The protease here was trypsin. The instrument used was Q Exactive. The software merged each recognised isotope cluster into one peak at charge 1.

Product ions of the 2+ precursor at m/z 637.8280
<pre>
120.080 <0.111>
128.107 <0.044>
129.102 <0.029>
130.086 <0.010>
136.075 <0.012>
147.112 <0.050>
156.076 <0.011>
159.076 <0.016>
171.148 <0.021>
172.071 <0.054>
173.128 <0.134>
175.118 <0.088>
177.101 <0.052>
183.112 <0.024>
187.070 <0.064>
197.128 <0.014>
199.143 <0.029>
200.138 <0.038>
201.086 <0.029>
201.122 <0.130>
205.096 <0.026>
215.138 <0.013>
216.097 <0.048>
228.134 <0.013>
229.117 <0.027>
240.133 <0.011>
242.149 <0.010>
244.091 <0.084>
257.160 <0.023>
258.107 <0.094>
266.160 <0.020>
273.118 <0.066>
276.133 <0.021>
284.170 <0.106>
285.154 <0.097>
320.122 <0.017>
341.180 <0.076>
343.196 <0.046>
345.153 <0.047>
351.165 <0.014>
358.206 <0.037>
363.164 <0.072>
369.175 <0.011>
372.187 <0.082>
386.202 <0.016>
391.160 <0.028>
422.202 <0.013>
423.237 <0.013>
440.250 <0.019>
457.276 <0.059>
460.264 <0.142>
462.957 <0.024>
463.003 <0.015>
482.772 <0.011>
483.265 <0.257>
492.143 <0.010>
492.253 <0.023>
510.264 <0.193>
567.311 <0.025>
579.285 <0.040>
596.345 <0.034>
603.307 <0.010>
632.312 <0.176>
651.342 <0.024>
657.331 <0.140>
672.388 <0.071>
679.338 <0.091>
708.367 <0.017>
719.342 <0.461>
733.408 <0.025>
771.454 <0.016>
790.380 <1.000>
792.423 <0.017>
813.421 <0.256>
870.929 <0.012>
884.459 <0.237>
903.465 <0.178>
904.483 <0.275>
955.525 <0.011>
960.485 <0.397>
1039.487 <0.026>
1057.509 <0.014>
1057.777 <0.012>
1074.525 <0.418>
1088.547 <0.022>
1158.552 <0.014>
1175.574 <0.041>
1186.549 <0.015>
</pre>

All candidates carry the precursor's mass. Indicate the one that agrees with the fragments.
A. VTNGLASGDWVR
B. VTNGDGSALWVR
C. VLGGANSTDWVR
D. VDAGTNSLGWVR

Which one? A, VTNGLASGDWVR.

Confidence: 99%
Explained peaks: internal-AS = 159.076, internal-NG = 172.071, a2 = 173.128, y1 = 175.118, b2-H2O = 183.112, b2 = 201.122, internal-TN = 216.097, internal-GLA = 242.149, y2-NH3 = 257.160, internal-TNG = 273.118, internal-NGL = 285.154, b4 = 372.187, internal-TNGL = 386.202, y3 = 460.264, y11-H2O^2 = 579.285, y5 = 632.312, y6 = 719.342, y7 = 790.380, y8 = 903.465, y9 = 960.485, y10-NH3 = 1057.509, y10 = 1074.525, y11-NH3 = 1158.552, y11 = 1175.574